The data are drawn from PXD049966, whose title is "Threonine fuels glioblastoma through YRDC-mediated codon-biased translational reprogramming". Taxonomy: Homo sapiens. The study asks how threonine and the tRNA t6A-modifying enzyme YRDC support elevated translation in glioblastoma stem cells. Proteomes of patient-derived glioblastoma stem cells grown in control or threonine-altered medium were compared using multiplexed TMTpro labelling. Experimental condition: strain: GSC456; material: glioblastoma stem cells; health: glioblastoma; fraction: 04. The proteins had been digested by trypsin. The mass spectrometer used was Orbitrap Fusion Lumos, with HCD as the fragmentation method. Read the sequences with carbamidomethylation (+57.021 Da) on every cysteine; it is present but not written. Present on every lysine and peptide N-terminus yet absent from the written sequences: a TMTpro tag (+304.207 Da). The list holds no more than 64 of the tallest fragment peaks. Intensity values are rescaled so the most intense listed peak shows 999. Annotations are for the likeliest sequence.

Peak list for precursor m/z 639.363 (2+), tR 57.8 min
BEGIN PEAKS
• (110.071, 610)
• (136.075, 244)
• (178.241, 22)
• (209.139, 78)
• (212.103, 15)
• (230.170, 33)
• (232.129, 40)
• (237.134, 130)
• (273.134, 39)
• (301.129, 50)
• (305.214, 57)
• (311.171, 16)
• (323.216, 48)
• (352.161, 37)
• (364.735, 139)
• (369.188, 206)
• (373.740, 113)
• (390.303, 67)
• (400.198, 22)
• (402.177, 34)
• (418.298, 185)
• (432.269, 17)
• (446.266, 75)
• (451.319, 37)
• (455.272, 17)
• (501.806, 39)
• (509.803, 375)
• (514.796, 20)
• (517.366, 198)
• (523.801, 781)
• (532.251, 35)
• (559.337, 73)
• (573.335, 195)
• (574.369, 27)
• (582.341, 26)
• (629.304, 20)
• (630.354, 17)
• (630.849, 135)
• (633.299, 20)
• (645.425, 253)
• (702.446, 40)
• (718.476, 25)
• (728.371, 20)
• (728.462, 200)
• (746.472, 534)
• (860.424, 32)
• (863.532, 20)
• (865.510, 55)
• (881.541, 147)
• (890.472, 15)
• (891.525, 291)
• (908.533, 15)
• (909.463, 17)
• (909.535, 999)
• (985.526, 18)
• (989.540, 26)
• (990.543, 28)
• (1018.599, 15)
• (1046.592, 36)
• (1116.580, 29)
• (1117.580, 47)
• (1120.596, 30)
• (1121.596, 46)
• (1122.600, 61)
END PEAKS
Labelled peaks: 232.129 y2 +VN, 369.188 y3 +H, 532.251 y4 +Y, 633.299 y5 +T, 860.424 y7 +VQ, 418.298 b1 +I, 517.366 b2 +V, 645.425 b3 +Q, 746.472 b4 +T, 909.535 b5 +Y, 1046.592 b6 +H, 523.801 b6^2+, 573.335 b7^2+ +V, 352.161 y3-NH3, 728.462 b4-H2O, 891.525 b5-H2O, 514.796 b6-H2O^2+, 390.303 a1, 718.476 a4, 881.541 a5, 1018.599 a6, 630.354 precursor-H2O^2+, 630.849 precursor-NH3^2+, 209.139 HV-CO internal, 237.134 HV internal, 273.134 YH-CO internal, 301.129 YH internal, 400.198 YHV internal, 402.177 TYH internal, 110.071 immonium H, 136.075 immonium Y, 305.214 tag ion
Top candidate: IVQTYHVN, almost certain, 99%
Molecular formula: C52[13C]7H93N13[15N]2O16
Monoisotopic mass: 1276.7100 Da
Share of listed intensity explained: 79%
Cleavages seen: 7 of 7
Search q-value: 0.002
From protein: Alpha-actinin-1 (ACTN1, P12814)
Protein's organism: Homo sapiens